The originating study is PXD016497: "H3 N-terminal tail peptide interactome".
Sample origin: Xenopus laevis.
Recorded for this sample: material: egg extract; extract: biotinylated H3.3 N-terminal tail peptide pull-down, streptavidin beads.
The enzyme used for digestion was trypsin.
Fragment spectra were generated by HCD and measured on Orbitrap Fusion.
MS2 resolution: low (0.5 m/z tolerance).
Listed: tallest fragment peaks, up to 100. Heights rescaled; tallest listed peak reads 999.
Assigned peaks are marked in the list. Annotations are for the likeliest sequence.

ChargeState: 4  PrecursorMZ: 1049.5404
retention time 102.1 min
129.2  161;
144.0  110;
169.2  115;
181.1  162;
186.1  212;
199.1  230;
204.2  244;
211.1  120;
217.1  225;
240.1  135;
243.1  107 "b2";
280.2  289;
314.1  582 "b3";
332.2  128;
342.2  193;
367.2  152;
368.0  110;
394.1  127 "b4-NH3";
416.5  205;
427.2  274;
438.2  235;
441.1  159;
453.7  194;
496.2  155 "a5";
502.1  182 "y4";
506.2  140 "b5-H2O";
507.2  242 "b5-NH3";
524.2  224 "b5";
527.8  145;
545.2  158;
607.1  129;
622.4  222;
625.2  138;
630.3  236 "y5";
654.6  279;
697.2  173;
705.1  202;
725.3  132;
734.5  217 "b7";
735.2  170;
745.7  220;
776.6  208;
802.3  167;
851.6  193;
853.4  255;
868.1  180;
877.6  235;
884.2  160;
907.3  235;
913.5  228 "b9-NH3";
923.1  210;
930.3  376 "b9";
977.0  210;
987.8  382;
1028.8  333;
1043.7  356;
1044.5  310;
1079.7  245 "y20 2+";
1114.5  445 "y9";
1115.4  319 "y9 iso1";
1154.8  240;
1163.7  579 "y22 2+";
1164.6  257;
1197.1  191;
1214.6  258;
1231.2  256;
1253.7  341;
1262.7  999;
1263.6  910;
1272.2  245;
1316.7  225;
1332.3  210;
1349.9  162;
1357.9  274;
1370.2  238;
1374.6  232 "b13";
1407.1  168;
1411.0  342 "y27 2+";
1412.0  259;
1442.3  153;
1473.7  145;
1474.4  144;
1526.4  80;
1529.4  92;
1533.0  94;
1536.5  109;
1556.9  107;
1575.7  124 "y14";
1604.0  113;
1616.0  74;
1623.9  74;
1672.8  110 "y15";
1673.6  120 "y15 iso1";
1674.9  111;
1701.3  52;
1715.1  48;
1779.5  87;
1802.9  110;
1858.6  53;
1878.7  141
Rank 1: QNAPIPLPVPFSLPTVPTPAAPTSEPSTTTAPEEEKPEEK
P(correct): 90%
Other candidates: none close
Modified residues: none
Calculated monoisotopic mass: 4194.1260 Da
Cleavages seen: 13 of 39
Protein match: UV excision repair protein RAD23 (rad23b.L, Q505M5)
Position in protein: 114-153
Taxon: Xenopus laevis
Order not shown by the fragments: Q1-N2, P4-I5, P6-L7, P8-V9, P10-L13, P14-T18, P19-A20, A21-E25, S27-A31, P32-E35, P37-K40